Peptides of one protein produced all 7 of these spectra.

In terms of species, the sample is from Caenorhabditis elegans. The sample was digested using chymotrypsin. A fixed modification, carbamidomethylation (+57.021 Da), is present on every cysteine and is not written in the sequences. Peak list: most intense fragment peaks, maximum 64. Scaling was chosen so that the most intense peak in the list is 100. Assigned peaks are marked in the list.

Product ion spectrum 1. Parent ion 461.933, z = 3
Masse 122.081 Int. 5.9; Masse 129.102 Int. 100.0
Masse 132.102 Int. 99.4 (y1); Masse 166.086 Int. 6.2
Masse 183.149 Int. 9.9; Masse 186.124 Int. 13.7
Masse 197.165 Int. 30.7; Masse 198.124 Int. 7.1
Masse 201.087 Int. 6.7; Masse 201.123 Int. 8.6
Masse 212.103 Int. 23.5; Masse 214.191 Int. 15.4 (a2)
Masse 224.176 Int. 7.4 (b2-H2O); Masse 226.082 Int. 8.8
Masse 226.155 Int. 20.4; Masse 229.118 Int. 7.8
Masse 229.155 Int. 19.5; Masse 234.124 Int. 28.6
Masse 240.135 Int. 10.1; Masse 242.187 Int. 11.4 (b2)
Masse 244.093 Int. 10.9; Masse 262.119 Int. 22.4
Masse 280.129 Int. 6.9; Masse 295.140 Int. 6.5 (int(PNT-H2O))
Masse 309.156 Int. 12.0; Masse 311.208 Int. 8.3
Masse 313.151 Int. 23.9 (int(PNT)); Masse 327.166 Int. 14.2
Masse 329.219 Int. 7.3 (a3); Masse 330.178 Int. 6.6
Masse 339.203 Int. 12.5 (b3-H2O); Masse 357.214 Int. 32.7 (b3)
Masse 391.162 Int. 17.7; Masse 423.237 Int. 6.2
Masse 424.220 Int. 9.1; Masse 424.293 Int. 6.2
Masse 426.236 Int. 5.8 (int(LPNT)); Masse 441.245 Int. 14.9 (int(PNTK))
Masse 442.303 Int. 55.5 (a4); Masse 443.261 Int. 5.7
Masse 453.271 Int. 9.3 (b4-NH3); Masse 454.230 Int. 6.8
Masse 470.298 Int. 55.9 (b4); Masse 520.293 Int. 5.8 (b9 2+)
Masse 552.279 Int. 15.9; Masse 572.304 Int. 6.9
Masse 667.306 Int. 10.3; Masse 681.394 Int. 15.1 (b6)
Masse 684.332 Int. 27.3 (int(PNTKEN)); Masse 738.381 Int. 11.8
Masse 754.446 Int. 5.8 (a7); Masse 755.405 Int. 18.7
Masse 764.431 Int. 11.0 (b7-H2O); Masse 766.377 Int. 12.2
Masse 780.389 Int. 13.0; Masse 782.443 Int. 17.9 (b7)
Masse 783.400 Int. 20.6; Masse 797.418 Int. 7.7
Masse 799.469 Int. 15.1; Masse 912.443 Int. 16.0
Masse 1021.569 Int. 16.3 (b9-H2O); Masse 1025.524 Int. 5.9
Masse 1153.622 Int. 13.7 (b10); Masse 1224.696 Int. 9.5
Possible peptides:
1. KIDLPNTKENVL 0.99

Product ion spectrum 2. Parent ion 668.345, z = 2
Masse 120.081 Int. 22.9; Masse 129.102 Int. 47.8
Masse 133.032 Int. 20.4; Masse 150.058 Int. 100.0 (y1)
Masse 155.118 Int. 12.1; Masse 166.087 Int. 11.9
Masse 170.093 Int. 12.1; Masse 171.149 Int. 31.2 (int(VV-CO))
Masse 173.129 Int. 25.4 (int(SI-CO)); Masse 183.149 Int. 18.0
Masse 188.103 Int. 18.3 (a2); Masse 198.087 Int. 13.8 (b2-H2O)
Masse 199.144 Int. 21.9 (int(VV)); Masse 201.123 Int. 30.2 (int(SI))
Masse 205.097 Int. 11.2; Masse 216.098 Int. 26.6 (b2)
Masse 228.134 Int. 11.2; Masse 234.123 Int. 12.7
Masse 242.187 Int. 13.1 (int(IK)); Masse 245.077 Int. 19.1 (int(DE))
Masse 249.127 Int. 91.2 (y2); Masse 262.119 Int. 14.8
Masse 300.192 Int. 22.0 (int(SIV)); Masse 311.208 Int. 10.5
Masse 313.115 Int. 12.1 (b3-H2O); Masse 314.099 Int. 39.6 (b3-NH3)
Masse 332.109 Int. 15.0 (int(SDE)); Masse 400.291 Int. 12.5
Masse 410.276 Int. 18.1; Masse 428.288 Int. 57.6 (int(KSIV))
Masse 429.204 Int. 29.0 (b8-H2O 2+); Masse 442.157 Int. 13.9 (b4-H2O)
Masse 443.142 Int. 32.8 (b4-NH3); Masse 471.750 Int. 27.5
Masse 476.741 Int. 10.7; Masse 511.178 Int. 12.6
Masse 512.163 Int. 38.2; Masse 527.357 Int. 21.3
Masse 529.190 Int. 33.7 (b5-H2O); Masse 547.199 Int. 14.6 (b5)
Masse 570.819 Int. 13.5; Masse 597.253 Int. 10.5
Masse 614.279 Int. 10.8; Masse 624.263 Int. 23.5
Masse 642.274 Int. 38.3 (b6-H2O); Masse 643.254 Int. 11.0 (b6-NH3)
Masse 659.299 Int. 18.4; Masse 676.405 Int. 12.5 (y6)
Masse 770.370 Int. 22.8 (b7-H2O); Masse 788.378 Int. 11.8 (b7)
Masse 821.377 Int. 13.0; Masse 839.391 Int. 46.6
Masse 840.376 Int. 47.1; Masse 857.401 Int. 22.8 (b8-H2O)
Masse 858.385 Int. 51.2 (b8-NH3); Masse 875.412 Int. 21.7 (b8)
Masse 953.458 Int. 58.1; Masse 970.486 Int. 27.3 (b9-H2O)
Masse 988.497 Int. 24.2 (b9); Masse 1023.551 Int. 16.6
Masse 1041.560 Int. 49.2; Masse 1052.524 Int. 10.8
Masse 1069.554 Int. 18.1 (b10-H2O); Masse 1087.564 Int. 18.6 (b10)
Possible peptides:
1. QSDESIKSIVVM 0.99

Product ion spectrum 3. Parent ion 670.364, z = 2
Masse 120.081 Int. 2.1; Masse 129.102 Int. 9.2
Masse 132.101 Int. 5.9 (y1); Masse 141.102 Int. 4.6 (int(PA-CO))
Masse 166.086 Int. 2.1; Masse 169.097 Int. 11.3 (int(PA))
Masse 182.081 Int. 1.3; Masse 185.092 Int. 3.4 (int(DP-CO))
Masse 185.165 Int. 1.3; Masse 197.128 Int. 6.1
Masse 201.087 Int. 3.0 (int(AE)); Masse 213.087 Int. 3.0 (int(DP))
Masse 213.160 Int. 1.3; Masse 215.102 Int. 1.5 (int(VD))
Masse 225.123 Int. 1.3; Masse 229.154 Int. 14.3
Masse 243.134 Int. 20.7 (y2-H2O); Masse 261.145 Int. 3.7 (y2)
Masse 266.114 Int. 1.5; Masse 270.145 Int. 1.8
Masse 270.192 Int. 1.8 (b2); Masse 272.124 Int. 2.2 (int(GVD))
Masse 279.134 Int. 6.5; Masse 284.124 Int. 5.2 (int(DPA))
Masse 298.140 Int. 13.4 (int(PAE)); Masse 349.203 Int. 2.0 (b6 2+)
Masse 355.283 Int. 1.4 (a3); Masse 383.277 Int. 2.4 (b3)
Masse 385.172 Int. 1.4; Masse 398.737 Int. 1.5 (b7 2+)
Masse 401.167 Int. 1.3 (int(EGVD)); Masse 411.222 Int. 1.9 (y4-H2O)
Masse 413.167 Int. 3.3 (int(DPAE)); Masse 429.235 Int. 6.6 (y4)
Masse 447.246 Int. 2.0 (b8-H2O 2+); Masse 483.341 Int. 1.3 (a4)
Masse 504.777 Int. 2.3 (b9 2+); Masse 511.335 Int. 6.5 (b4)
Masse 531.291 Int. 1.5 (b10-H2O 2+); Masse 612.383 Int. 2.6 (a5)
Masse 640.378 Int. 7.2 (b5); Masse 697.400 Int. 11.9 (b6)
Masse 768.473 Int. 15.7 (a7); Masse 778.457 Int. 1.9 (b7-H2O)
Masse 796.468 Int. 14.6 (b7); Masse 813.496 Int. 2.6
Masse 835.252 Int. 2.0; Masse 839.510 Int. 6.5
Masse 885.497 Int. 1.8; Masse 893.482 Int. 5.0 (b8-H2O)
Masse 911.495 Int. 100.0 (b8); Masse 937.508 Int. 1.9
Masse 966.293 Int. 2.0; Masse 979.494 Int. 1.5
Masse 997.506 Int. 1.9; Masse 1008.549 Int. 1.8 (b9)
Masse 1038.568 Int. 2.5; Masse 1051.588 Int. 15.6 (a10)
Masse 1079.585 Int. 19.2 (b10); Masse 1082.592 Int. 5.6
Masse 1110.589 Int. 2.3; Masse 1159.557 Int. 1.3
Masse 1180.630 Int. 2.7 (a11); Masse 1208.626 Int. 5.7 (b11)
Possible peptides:
1. RLLQEGVDPAEL 0.99

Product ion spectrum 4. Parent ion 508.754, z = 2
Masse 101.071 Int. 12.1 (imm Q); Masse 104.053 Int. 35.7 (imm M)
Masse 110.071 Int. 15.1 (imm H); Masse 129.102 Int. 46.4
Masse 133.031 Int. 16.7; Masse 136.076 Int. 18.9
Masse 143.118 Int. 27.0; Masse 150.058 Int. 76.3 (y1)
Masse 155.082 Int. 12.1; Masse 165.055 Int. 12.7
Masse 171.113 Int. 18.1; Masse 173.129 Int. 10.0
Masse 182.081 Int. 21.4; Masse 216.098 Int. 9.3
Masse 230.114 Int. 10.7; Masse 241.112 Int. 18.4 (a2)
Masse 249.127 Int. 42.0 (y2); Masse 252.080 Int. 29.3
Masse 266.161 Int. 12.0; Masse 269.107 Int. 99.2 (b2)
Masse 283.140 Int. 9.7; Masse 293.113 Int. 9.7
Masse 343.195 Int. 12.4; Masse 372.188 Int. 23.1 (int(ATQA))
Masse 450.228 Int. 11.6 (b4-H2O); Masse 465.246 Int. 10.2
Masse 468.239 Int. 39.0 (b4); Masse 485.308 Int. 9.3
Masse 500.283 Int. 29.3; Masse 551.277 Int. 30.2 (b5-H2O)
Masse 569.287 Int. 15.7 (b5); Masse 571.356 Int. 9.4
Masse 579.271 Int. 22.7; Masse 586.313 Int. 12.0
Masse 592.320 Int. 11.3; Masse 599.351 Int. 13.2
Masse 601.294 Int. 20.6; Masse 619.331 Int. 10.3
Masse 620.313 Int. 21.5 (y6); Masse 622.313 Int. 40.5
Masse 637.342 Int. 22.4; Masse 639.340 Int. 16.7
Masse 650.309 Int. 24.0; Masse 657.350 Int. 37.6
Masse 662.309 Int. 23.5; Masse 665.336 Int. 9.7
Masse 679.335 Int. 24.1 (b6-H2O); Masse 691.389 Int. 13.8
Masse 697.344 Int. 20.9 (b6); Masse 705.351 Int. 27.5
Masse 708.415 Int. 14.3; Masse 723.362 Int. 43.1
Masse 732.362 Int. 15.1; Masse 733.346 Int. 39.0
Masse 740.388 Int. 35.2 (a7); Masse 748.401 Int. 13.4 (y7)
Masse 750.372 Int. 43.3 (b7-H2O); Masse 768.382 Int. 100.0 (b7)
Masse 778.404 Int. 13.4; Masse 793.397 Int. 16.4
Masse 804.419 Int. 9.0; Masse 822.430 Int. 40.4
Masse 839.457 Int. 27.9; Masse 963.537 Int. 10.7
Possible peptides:
1. MHKATQAVM 0.99

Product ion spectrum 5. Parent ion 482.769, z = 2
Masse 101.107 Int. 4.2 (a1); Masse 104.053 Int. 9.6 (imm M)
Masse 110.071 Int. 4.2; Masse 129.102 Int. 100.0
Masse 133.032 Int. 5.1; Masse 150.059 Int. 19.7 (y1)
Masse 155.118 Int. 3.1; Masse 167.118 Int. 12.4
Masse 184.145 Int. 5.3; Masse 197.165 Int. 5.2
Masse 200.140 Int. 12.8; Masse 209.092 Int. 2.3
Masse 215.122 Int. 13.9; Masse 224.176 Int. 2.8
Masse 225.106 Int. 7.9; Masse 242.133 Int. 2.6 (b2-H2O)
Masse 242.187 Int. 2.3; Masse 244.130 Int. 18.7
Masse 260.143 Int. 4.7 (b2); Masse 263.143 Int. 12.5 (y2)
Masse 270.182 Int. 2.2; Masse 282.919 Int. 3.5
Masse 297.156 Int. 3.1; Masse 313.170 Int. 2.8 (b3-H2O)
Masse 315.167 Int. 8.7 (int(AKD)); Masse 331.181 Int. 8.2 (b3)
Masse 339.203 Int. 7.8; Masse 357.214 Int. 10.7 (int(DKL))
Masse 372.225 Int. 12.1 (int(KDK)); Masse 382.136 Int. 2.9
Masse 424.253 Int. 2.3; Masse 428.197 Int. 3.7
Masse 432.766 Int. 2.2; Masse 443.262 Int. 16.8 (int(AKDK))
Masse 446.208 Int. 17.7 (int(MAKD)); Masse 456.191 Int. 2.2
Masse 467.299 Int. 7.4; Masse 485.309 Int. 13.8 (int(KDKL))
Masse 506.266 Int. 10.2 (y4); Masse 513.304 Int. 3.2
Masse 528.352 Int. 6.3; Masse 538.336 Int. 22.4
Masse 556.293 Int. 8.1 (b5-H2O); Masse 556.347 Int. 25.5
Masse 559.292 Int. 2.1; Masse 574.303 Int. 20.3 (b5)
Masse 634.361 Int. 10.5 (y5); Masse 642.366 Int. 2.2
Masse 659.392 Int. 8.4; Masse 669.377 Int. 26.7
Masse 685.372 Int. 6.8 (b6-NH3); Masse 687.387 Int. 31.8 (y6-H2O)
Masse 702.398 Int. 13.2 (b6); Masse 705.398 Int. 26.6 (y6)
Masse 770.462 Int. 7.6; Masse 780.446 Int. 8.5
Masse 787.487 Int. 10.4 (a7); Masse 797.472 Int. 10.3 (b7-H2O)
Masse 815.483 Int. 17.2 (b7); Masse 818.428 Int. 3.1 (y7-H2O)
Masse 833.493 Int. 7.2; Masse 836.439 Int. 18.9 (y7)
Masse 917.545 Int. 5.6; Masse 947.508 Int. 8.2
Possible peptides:
1. KMAKDKLM 0.99

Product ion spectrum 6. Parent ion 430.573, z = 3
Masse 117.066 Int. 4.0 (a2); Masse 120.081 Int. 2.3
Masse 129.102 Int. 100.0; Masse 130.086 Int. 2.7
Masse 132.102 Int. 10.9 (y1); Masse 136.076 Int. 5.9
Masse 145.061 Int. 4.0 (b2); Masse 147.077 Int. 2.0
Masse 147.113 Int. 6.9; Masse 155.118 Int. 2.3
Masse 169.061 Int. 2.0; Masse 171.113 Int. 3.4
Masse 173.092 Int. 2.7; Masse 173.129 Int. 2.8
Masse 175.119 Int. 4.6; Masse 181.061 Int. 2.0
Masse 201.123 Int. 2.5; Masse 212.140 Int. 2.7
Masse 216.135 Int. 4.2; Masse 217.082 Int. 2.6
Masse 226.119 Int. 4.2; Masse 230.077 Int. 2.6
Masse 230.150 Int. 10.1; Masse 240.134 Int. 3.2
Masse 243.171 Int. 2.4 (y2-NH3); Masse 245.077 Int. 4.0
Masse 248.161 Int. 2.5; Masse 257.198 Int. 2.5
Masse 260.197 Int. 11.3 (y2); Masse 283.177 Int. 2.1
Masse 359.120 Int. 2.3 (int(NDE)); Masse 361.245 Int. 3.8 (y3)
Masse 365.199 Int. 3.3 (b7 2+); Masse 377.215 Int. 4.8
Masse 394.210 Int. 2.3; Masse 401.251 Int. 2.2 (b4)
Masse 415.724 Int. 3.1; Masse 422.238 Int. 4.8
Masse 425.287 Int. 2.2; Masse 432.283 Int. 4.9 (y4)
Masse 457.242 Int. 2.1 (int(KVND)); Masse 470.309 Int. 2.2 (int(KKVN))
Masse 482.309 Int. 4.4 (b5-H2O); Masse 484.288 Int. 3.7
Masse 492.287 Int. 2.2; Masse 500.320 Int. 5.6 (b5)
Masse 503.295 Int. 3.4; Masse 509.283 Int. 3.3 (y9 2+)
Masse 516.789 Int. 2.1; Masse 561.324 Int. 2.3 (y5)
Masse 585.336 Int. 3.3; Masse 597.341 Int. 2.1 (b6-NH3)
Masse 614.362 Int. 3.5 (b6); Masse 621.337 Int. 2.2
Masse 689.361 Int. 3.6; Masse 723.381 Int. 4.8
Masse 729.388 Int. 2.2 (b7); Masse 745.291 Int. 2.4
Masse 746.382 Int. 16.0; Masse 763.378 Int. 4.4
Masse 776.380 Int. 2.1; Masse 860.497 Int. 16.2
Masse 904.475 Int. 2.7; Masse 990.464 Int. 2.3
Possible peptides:
1. GSKKVNDEATKL 0.99

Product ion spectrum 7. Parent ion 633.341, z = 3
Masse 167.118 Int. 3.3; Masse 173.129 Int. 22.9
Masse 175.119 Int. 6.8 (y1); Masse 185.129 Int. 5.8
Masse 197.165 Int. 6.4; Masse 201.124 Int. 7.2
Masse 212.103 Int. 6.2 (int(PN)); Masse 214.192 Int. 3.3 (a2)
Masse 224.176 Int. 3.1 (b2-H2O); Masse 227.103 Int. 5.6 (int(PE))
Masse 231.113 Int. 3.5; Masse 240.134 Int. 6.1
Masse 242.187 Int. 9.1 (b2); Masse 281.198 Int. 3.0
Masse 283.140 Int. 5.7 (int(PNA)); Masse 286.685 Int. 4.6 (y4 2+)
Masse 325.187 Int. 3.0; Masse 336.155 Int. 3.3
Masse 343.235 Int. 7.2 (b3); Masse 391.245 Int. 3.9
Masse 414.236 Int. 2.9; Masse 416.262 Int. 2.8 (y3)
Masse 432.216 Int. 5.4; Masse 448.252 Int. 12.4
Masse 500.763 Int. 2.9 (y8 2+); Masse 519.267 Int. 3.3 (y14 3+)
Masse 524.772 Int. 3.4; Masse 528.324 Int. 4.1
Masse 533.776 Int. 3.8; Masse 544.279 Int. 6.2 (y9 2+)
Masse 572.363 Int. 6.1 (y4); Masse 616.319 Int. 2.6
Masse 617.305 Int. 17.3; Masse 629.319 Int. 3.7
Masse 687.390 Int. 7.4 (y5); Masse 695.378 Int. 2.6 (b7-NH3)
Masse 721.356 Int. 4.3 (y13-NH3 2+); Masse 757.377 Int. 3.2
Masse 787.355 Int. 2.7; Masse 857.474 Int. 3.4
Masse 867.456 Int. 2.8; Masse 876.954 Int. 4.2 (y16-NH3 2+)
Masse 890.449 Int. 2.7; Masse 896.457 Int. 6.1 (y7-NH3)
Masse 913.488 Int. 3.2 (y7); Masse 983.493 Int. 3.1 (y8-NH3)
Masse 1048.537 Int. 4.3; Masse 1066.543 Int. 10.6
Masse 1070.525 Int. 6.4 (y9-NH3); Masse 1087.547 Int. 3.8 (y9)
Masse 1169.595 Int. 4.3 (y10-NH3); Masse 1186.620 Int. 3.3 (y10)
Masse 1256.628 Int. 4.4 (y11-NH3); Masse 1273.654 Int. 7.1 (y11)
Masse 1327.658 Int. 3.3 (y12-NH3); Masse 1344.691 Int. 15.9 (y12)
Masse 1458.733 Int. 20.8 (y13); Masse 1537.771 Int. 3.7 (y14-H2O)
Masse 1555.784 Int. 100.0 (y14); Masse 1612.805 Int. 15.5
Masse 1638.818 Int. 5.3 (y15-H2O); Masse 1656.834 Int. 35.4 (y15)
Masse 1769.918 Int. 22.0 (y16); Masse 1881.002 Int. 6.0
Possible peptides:
1. KLTPNASVSSPEDRQIR 0.99

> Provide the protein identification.
Trifunctional enzyme subunit alpha, mitochondrial (ech-1.2, Q9GYT0).

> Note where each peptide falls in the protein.
KIDLPNTKENVL (71-82), QSDESIKSIVVM (98-109), MHKATQAVM (283-291), KMAKDKLM (303-310), RLLQEGVDPAEL (577-588), GSKKVNDEATKL (662-673), KLTPNASVSSPEDRQIR (678-694).

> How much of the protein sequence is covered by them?
10% coverage, from 82 of 781 residues.